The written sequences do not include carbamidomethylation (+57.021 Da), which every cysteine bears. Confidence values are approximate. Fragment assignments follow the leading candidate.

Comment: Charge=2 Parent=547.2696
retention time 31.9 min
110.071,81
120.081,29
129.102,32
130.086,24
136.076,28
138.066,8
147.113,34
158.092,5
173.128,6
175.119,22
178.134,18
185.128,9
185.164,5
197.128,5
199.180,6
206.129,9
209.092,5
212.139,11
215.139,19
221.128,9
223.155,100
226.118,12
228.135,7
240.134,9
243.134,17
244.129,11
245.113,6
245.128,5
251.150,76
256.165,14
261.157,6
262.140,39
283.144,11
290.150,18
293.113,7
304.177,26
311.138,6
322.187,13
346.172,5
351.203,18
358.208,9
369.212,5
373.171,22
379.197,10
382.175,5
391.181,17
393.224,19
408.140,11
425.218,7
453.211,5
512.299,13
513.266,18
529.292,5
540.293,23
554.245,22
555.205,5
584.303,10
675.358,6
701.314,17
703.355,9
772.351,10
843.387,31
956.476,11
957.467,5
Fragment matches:
y1+	147.113
y2+	262.140
y3+	391.181
y4+	554.245
y5+	701.314
y6+	772.351
y7+	843.387
y8+	956.476
b2+	251.150
b3+	322.187
b4+	393.224
b5+	540.293
b6+	703.355
y1-H2O+	129.102
y1-NH3+	130.086
y2-H2O+	244.129
y2-NH3+	245.113
y3-H2O+	373.171
b3-H2O+	304.177
a2+	223.155
a5+	512.299
a6+	675.358
LA internal	185.128
LAA internal	256.165
FY-CO internal	283.144
AAF internal	290.150
YE internal	293.113
FY internal	311.138
AFY internal	382.175
YED internal	408.140
AAFY internal	453.211
FYED internal	555.205
Imm-H	110.071
Imm-F	120.081
Imm-Y	136.076
Candidate: HLAAFYEDK
Chance of being right: 0.99
Molecular formula: C51H72N12O15 | Precursor error: +0.6 ppm | Share of listed intensity explained: 74% | Cleavages seen: 8 of 8 | Organism: Homo sapiens | Residues the ladder does not order: none

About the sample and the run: Sample from Homo sapiens. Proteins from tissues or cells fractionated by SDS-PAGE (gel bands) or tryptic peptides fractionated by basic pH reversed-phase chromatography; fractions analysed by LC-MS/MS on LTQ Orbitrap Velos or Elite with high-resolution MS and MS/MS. The sample: clinical group: histologically normal; time: adult; material: B cells; extract: basic reversed-phase peptide fractionation; method: basic reversed-phase fractionation, LTQ Orbitrap Elite; fraction: 07. Frag. method: HCD.